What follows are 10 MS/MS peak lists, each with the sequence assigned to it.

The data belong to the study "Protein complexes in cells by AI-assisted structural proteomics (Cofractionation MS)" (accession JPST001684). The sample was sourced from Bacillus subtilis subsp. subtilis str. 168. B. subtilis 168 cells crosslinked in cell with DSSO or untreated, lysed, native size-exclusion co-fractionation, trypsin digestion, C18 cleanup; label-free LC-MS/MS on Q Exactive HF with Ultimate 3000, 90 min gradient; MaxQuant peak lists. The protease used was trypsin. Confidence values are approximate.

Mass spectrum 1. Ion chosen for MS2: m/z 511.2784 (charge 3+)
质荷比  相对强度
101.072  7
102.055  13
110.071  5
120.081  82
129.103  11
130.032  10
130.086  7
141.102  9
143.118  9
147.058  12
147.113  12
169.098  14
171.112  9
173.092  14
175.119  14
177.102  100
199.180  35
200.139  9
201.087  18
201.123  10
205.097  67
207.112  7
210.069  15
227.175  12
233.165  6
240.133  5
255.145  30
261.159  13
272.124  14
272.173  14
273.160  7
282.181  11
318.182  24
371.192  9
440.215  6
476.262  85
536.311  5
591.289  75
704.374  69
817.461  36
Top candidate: AEAVVC[+71.0371]APALFLEK
Match probability: 90%
Observed mass: 1530.813 Da
Fragment matches: 102.055: imm(E), 120.081: imm(F), 129.103: y1-H2O, 130.086: y1-NH3, 147.113: y1, 173.092: a2, 201.087: b2, 272.124: b3, 371.192: b4, 536.311: y4

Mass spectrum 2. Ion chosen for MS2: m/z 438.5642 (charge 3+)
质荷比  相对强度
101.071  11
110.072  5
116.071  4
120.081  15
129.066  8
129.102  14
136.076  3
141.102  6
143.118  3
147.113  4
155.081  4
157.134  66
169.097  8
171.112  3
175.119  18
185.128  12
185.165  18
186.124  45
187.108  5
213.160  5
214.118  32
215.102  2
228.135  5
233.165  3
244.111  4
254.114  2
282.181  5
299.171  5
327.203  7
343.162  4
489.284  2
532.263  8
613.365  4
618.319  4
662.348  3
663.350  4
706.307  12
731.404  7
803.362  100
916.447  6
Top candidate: ALNVIPC[+71.0371]GYHR
Match probability: 90%
Observed mass: 1312.671 Da
Fragment matches: 110.072: imm(H), 136.076: imm(Y), 157.134: a2, 175.119: y1, 185.128: b2, 185.165: internal VI-CO, 186.124: internal NV-CO, 213.160: internal VI, 214.118: internal NV, 228.135: internal LN, 299.171: b3, 327.203: internal LNV, 532.263: y4, 706.307: y5, 803.362: y6, 916.447: y7

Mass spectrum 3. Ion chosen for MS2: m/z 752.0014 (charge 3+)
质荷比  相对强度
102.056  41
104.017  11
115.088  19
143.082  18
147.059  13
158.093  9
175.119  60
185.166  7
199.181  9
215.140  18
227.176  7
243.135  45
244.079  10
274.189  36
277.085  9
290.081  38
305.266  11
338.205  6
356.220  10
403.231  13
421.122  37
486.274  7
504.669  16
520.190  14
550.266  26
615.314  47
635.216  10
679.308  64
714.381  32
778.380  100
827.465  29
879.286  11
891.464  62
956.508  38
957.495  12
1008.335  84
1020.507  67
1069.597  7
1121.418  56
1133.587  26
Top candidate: C[+71.0371]DMVDDEELLELVEM[+15.9949]EVR
Match probability: 90%
Observed mass: 2252.982 Da
Fragment matches: 102.056: imm(E), 147.059: a1, 158.093: y1-NH3, 175.119: y1, 199.181: internal LL-CO, 215.140: internal EL-CO, 227.176: internal LL, 243.135: internal EL, 274.189: y2, 277.085: internal EM[+15.9949], 290.081: b2, 356.220: internal ELL, 403.231: y3, 421.122: b3, 520.190: b4, 550.266: y4, 615.314: y5-CH4SO, 635.216: b5, 679.308: y5, 714.381: y6-CH4SO, 778.380: y6, 827.465: y7-CH4SO, 879.286: b7, 891.464: y7, 956.508: y8-CH4SO, 1008.335: b8, 1020.507: y8, 1069.597: y9-CH4SO, 1121.418: b9, 1133.587: y9

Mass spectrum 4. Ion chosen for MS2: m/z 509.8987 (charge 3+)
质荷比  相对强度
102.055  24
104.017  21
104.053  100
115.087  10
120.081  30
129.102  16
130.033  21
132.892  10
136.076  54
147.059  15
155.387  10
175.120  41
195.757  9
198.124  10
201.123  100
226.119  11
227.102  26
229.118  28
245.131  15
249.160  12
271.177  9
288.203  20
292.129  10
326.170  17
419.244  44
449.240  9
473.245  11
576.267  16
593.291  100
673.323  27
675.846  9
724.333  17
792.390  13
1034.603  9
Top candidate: FPEVAEMMC[+71.0371]MIR
Match probability: 90%
Observed mass: 1526.674 Da
Fragment matches: 102.055: imm(E), 104.053: imm(M), 120.081: imm(F), 175.120: y1, 201.123: internal EV-CO, 227.102: internal PE, 229.118: internal EV, 245.131: b2, 271.177: y2-NH3, 288.203: y2, 326.170: internal PEV, 419.244: y3, 473.245: b4, 576.267: y4-NH3, 593.291: y4, 673.323: b6, 724.333: y5

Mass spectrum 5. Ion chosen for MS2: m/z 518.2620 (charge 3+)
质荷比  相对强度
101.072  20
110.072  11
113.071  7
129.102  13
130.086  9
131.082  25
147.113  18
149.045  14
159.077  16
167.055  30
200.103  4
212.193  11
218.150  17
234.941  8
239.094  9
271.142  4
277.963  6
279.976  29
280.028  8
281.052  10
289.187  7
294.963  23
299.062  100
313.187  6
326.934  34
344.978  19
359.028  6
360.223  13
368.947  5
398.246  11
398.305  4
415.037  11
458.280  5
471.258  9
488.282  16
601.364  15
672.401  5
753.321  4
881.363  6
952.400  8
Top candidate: ASQEHAEQAIQAAAK
Match probability: 99%
Mods: none | Precursor mass error: +0.0 ppm | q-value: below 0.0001 | Observed mass: 1551.764 Da
Fragment matches: 101.072: imm(Q), 110.072: imm(H), 129.102: y1-H2O, 130.086: y1-NH3, 131.082: a2, 147.113: y1, 159.077: b2, 218.150: y2, 271.142: internal QAA, 289.187: y3, 313.187: internal QAI, 360.223: y4, 471.258: y5-NH3, 488.282: y5, 601.364: y6, 672.401: y7, 753.321: b7, 881.363: b8, 952.400: b9

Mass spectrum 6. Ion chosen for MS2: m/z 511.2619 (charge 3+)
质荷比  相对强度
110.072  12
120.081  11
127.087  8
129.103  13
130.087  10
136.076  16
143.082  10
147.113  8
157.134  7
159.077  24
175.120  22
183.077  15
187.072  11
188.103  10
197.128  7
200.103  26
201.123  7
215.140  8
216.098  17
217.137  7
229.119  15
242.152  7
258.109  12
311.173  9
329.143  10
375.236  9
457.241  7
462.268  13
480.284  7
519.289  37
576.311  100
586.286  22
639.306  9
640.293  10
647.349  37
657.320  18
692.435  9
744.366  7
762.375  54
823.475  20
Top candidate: NTLQEAIDAGGSTVR
Match probability: 99%
Mods: none | Precursor mass error: +0.0 ppm | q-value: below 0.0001 | Observed mass: 1530.764 Da
Fragment matches: 159.077: internal DA-CO, 175.120: y1, 187.072: internal DA, 188.103: a2, 197.128: internal TL-H2O, 201.123: internal TV, 215.140: internal TL, 216.098: b2, 229.119: internal ID, 242.152: internal LQ, 258.109: internal QE, 311.173: b3-H2O, 375.236: y3, 457.241: b4, 462.268: y4, 519.289: y5, 576.311: y6, 586.286: b5, 639.306: b6-H2O, 640.293: b6-NH3, 647.349: y7, 657.320: b6, 744.366: y8-H2O, 762.375: y8

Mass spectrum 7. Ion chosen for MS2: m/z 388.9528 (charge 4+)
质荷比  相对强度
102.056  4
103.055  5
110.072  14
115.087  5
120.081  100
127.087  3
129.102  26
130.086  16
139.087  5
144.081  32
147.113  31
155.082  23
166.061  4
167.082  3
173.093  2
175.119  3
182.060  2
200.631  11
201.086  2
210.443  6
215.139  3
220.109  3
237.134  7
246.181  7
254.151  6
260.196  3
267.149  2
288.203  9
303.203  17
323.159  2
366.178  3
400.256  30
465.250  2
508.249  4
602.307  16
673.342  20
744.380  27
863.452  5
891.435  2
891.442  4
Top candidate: VHDLHAAFFDPGVK
Match probability: 99%
Mods: none | Precursor mass error: -0.8 ppm | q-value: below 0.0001 | Observed mass: 1551.782 Da
Fragment matches: 110.072: imm(H), 120.081: imm(F), 127.087: internal PG-CO, 129.102: y1-H2O, 130.086: y1-NH3, 147.113: y1, 155.082: internal PG, 200.631: y4^2+, 237.134: b2, 246.181: y2, 254.151: internal PGV, 303.203: y3, 366.178: internal HDL, 400.256: y4, 465.250: b4, 602.307: b5, 673.342: b6, 744.380: b7, 863.452: a8, 891.442: b8

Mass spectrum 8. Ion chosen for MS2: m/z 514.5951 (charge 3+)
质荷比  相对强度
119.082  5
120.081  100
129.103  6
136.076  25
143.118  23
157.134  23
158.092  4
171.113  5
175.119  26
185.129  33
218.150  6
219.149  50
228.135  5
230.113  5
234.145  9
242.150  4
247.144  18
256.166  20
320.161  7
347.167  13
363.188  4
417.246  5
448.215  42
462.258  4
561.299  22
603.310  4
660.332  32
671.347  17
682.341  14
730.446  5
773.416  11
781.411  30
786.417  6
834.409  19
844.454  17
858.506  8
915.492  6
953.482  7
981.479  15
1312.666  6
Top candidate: TQIRGDYFLTGDR
Match probability: 99%
Mods: none | Precursor mass error: +0.0 ppm | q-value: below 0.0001 | Observed mass: 1540.763 Da
Fragment matches: 120.081: imm(F), 136.076: imm(Y), 158.092: y1-NH3, 175.119: y1, 230.113: b2, 242.150: internal QI, 347.167: y3, 448.215: y4, 561.299: y5, 671.347: b6, 834.409: b7, 953.482: a8, 981.479: b8, 1312.666: y11

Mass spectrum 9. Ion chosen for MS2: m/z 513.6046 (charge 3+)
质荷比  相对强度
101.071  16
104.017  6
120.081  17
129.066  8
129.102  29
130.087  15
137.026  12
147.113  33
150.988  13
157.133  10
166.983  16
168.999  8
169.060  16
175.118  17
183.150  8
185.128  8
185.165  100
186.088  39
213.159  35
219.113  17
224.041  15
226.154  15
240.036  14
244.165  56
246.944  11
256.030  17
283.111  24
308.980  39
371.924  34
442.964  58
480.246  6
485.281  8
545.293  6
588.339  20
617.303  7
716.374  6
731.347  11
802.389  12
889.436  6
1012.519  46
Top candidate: VLANEPLANHTTMK
Match probability: 99%
Mods: none | Precursor mass error: -0.2 ppm | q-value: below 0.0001 | Observed mass: 1537.792 Da
Fragment matches: 129.102: y1-H2O, 130.087: y1-NH3, 147.113: y1, 185.165: a2, 213.159: b2, 480.246: y4, 617.303: y5, 731.347: y6, 802.389: y7, 1012.519: y9

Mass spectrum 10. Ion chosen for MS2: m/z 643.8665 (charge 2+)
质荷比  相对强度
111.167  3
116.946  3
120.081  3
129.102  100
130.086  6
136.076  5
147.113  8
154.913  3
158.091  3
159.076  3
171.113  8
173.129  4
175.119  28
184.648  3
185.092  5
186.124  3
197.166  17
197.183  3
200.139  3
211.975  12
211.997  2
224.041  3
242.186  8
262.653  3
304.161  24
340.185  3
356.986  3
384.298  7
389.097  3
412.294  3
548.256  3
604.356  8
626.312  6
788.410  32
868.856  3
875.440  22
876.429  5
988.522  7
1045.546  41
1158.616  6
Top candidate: KIGLSPSAC[+71.0371]LAR
Match probability: 90%
Observed mass: 1285.718 Da
Fragment matches: 158.091: y1-NH3, 175.119: y1, 242.186: b2, 384.298: a4, 412.294: b4, 788.410: y7, 875.440: y8, 988.522: y9, 1045.546: y10